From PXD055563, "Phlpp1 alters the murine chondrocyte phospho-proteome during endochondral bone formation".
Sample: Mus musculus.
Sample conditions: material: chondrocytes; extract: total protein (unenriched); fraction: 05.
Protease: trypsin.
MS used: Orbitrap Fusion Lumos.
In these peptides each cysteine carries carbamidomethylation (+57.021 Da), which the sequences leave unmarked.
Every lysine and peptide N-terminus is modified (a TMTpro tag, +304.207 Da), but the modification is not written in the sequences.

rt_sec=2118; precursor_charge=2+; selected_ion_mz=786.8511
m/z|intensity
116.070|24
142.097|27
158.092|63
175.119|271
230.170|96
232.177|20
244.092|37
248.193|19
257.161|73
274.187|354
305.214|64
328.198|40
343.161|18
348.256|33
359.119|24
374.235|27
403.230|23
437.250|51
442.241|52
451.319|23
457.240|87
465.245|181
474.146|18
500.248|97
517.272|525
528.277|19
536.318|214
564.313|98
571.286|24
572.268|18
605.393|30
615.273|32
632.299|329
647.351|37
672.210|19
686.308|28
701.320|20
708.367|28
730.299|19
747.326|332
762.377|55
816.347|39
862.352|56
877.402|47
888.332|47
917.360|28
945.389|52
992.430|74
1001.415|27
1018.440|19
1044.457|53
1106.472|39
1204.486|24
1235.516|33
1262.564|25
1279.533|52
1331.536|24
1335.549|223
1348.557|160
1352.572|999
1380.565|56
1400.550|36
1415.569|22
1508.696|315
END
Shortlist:
1) CVM[+15.9949]DDDNEVR (confidence 99%)
Modifications: oxidation on M3
Calculated mass: 1571.6880 Da
Precursor mass error: -0.3 ppm
Cleavages seen: 9 of 9
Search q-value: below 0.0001
Protein's organism: Mus musculus
Fragment assignments: 175.119 -> y1+, 274.187 -> y2+, 403.230 -> y3+, 517.272 -> y4+, 632.299 -> y5+, 747.326 -> y6+, 862.352 -> y7+, 465.245 -> b1+, 564.313 -> b2+, 158.092 -> y1-NH3+, 257.161 -> y2-NH3+, 500.248 -> y4-NH3+, 615.273 -> y5-NH3+, 730.299 -> y6-NH3+, 945.389 -> y8-CH4SO+, 1044.457 -> y9-CH4SO+, 647.351 -> b3-CH4SO+, 762.377 -> b4-CH4SO+, 877.402 -> b5-CH4SO+, 992.430 -> b6-CH4SO+, 1106.472 -> b7-CH4SO+, 1235.516 -> b8-CH4SO+, 1380.565 -> b9-H2O+, 437.250 -> a1+, 536.318 -> a2+, 244.092 -> int. NE, 343.161 -> int. NEV, 359.119 -> int. DNE, 474.146 -> int. DDNE, 305.214 -> whole tag